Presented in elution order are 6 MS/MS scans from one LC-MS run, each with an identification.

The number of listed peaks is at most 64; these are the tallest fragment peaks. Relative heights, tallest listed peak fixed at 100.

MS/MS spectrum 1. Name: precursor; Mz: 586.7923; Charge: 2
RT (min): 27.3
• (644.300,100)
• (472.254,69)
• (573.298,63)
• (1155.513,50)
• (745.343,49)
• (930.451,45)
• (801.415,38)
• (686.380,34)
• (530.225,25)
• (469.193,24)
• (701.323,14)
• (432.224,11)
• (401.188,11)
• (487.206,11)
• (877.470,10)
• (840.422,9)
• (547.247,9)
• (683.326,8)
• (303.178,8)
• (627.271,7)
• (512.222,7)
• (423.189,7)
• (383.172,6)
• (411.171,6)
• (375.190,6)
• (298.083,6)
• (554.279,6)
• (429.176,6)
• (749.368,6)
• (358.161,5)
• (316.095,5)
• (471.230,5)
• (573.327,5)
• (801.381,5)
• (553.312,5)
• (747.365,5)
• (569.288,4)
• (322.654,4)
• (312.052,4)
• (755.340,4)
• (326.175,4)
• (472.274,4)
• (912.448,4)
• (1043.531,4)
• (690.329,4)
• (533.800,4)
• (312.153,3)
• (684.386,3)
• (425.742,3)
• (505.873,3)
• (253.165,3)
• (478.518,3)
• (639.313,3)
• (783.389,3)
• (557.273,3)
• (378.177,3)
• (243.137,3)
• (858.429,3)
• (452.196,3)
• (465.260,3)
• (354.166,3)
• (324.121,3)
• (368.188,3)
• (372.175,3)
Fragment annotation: 243.14 [b2]; 354.17 [b3-H2O]; 358.16 [int LED]; 372.18 [b3]; 469.19 [b4-H2O]; 472.25 [y4]; 487.21 [b4]; 573.30 [y5]; 683.33 [b6-H2O]; 686.38 [y6]; 701.32 [b6]; 783.39 [y7-H2O]; 801.42 [y7]; 912.45 [y8-H2O]; 930.45 [y8]; 1043.53 [y9]
Hits: {"ELEDLTPAER": 0.99}
Bond coverage: 6 of 9

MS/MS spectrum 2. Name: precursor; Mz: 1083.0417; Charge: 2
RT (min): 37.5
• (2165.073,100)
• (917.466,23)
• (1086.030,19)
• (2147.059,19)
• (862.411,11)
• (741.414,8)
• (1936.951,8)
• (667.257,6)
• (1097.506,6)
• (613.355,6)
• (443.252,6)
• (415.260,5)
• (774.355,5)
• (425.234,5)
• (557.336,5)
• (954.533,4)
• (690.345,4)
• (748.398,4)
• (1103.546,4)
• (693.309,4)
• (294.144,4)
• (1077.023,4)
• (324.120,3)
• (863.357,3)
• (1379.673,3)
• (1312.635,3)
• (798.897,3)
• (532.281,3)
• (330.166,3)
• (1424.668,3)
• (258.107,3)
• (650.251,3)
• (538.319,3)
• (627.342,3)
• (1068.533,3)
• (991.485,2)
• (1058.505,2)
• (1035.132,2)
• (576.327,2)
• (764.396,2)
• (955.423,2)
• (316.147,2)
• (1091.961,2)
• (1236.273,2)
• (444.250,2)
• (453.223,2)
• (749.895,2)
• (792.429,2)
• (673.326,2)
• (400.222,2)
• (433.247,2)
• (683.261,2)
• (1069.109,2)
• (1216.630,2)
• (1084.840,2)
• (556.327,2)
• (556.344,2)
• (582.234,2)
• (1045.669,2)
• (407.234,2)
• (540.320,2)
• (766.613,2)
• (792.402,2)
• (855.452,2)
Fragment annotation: 330.17 [b3]; 415.26 [y4-NH3]; 425.23 [b4-H2O]; 443.25 [b4]; 538.32 [b5-H2O]; 556.33 [b5]; 576.33 [y6]; 613.36 [b6]; 741.41 [b7]; 748.40 [y8]; 855.45 [b8]; 954.53 [b9]; 1097.51 [y11]; 1424.67 [y14]; 1936.95 [y19]; 2165.07 [parent]
Hits: {"EVTLLGQNVNAYDGDGSTLAK": 0.99}
Bond coverage: 11 of 20

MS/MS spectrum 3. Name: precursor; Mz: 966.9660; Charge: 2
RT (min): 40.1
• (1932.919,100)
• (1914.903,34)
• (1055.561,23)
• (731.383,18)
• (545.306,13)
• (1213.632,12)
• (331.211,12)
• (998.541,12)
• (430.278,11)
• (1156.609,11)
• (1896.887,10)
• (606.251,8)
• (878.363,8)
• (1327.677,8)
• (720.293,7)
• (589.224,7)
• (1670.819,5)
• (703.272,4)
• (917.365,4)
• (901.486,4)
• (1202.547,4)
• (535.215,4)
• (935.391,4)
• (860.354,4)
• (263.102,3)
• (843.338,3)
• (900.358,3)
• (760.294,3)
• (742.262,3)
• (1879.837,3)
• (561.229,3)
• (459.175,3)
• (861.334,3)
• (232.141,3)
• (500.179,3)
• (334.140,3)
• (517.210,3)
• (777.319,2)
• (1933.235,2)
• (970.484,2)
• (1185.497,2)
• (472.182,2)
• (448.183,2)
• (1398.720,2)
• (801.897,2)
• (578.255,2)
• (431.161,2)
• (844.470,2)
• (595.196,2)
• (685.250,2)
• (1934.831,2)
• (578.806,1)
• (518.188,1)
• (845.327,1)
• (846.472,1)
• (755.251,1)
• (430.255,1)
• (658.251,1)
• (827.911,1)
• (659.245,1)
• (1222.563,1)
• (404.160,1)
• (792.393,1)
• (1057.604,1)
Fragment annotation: 232.14 [y2]; 263.10 [b2]; 331.21 [y3]; 334.14 [b3]; 430.28 [y4]; 517.21 [b5-H2O]; 518.19 [b5-NH3]; 535.22 [b5]; 545.31 [y5]; 578.26 [a6]; 578.81 [y11++]; 589.22 [b6-NH3]; 606.25 [b6]; 703.27 [b7-NH3]; 720.29 [b7]; 731.38 [y6]; 760.29 [b8-NH3]; 777.32 [b8]; 844.47 [y7]; 860.35 [b9-H2O]; 861.33 [b9-NH3]; 878.36 [b9]; 901.49 [y8]; 917.37 [b10-H2O]; 935.39 [b10]; 998.54 [y9]; 1055.56 [y10]; 1156.61 [y11]; 1202.55 [b13]; 1213.63 [y12]; 1327.68 [y13]; 1398.72 [y14]; 1670.82 [y17]; 1932.92 [parent]
Hits: {"FDASNANGTGPGLWDVVGR": 0.99}
Bond coverage: 15 of 18

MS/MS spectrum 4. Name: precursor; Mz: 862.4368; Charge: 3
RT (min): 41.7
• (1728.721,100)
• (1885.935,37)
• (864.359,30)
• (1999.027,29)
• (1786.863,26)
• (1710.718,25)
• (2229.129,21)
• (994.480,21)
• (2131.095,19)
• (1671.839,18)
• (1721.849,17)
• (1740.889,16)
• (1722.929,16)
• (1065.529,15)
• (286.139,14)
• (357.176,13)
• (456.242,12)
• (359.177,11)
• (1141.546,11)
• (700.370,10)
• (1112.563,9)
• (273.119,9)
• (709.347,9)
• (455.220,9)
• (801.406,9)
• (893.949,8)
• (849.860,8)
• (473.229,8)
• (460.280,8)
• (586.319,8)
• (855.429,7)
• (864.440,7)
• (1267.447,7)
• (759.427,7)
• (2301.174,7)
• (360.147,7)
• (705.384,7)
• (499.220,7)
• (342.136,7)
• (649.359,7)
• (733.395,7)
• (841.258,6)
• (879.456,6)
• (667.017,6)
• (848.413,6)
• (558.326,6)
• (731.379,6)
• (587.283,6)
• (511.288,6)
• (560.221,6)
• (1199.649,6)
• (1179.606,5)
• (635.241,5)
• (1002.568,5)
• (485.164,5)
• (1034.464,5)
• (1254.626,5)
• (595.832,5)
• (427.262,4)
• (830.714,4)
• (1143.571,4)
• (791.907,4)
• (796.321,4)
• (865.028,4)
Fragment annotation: 286.14 [b3]; 357.18 [b4]; 359.18 [int GAVM]; 456.24 [b5]; 587.28 [b6]; 700.37 [b7]; 791.91 [y14-H2O++]; 1065.53 [y19++]; 1671.84 [y15]; 1786.86 [y16]; 1885.94 [y17]; 1999.03 [y18]; 2229.13 [y20]
Hits: {"DLGAVMLVDAGGIQENEVESLNRR": 0.90}
Bond coverage: 7 of 23

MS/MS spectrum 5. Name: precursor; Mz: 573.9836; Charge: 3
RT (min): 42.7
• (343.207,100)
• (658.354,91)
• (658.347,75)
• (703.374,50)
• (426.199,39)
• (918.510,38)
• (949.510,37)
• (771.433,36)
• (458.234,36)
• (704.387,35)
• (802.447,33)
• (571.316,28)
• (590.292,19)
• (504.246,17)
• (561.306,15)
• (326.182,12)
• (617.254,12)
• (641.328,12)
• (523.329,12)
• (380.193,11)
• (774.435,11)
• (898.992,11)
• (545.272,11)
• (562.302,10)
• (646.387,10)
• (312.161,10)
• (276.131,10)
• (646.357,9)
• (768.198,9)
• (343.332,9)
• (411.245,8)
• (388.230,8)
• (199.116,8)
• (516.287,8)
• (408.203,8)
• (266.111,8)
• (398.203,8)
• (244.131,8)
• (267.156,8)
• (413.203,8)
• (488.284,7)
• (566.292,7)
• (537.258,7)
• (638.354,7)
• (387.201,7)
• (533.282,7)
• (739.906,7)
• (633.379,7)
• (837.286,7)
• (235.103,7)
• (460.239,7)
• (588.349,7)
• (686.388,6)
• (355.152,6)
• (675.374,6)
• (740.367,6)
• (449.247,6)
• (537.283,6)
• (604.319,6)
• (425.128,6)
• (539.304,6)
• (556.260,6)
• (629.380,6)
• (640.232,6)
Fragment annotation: 276.13 [int FQ]; 326.18 [y3-NH3]; 343.21 [y3]; 413.20 [int SIDP]; 458.23 [y4]; 488.28 [int FQIV]; 504.25 [int DFQI]; 571.32 [y5]; 590.29 [b5]; 641.33 [y6-NH3]; 658.35 [y6]; 703.37 [b6]; 771.43 [y7]; 802.45 [b7]; 918.51 [y8]; 949.51 [b8]
Hits: {"AKDFQIVFISIDPAR": 0.99}
Bond coverage: 8 of 14

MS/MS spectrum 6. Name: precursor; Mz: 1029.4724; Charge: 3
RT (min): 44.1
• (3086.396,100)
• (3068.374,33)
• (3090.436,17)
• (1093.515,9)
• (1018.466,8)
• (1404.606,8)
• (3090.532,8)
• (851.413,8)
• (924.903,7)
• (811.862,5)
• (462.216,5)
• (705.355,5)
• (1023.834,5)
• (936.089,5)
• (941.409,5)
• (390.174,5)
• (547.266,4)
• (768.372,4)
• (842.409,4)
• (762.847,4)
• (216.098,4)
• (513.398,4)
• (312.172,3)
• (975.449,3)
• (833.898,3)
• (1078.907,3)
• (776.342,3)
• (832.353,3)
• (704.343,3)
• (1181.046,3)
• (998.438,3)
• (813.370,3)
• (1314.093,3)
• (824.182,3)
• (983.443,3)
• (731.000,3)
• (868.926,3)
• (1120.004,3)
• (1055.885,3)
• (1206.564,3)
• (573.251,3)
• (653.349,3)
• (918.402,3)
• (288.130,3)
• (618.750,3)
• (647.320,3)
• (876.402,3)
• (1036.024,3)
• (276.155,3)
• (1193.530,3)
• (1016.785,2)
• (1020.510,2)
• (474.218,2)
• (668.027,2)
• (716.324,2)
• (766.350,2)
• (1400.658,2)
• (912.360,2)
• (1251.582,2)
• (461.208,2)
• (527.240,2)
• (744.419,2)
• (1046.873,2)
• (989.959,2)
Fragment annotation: 216.10 [b3]; 276.16 [y2]; 462.22 [y4]; 547.27 [y9++]; 573.25 [y5-H2O]; 647.32 [y11++]; 704.34 [y6]; 768.37 [y14++]; 776.34 [b16++]; 811.86 [b17++]; 851.41 [y7]; 1093.52 [y9]; 1400.66 [y26++]; 1404.61 [b15]; 3086.40 [parent]
Hits: {"TGGAADDEGHPEPVAFAGNSINQFLEDAEK": 0.90}
Bond coverage: 11 of 29

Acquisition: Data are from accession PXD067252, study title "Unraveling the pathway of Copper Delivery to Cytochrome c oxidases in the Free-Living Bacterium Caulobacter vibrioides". The sample derives from Caulobacter vibrioides NA1000. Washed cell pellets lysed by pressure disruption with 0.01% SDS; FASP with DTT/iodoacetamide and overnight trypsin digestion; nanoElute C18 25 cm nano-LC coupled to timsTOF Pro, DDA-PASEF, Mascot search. Sample details: strain: NA1000; material: whole cells. Enzyme: trypsin. Mass spectrometer: timsTOF Pro.